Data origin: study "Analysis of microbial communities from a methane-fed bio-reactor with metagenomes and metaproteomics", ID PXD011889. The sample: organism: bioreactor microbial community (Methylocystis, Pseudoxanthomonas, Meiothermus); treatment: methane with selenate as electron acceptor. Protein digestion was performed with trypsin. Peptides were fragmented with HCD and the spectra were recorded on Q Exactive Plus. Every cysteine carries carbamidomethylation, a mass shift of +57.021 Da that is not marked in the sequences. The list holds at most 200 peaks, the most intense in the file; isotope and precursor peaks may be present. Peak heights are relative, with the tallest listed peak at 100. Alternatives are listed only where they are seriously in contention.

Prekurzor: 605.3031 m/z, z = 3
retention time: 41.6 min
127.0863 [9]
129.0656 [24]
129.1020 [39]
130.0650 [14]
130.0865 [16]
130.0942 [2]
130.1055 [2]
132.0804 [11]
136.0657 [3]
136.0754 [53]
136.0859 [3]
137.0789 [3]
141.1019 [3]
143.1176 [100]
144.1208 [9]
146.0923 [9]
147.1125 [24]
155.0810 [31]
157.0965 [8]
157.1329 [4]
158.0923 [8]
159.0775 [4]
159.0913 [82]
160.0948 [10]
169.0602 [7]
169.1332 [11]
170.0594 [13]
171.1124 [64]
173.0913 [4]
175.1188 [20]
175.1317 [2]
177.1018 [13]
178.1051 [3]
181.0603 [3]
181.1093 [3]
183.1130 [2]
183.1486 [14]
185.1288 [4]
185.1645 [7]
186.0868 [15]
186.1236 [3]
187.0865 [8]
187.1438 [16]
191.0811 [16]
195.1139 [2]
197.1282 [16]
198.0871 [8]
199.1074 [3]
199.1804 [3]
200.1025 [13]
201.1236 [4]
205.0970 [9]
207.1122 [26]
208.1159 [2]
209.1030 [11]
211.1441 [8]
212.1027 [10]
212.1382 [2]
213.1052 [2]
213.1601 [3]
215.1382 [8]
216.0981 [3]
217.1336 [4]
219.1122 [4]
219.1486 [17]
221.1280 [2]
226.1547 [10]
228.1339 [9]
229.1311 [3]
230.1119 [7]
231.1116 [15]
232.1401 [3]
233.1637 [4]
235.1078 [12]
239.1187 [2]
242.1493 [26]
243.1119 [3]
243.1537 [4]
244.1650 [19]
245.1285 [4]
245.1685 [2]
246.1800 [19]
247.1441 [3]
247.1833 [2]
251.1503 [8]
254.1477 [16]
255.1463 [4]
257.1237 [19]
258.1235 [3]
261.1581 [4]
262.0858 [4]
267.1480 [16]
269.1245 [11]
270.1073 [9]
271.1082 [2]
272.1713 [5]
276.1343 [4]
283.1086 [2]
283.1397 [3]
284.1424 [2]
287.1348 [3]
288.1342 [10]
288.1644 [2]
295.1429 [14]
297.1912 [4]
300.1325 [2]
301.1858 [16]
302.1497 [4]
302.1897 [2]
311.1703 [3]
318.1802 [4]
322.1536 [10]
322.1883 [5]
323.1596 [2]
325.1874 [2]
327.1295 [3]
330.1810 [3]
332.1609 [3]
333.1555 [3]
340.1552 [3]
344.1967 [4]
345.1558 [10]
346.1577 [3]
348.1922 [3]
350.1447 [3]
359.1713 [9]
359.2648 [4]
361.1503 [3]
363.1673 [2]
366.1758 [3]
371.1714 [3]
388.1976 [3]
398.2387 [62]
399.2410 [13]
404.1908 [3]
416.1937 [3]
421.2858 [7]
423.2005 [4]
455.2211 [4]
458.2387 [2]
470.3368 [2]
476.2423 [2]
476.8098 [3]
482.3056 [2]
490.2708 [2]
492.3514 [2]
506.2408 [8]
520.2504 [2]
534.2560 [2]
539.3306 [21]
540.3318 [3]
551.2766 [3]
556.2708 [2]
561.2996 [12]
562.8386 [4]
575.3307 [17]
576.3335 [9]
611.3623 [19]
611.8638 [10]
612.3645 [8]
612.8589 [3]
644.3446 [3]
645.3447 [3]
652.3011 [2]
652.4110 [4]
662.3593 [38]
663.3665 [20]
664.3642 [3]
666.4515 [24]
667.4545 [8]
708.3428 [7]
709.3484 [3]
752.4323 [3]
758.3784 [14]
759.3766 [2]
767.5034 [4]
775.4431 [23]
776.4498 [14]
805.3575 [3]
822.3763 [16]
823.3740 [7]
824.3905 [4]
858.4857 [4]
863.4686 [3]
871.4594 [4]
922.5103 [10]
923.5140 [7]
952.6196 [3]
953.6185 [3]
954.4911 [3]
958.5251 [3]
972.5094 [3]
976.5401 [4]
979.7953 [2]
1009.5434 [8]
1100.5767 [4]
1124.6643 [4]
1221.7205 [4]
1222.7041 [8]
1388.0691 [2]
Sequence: AGQFFVGATLNM[Oxidation]YPGPK
Conf.: near certain, 99%
Chemical formula: C84H124N20O23S
Theoretical neutral mass: 1812.8869 Da
Error: +0.3 ppm
Explained intensity: 21%
Backbone bonds with an ion: 10 of 16
Protein match: Methanol dehydrogenase (LMG27198_46080, A0A9W6LUK1)
Position in protein: 454-470
Measured neutral mass: 1812.887 Da
Peak annotations:
147.1125: y1
244.1650: y2
301.1858: y3
398.2387: y4
561.2996: y5
708.3428: y6
822.3763: y7
129.0656: b2
257.1237: b3
404.1908: b4
129.1020: y1-H2O
130.0865: y1-NH3
226.1547: y2-H2O
758.3784: y7-CH4SO
805.3575: y7-NH3
871.4594: y8-CH4SO
972.5094: y9-CH4SO
1100.5767: y11-CH4SO
229.1311: a3
136.0754: immonium Y
137.0789: immonium Y isotope
245.1685: y2 isotope
302.1897: y3 isotope
399.2410: y4 isotope
709.3484: y6 isotope
759.3766: y7-CH4SO isotope
823.3740: y7 isotope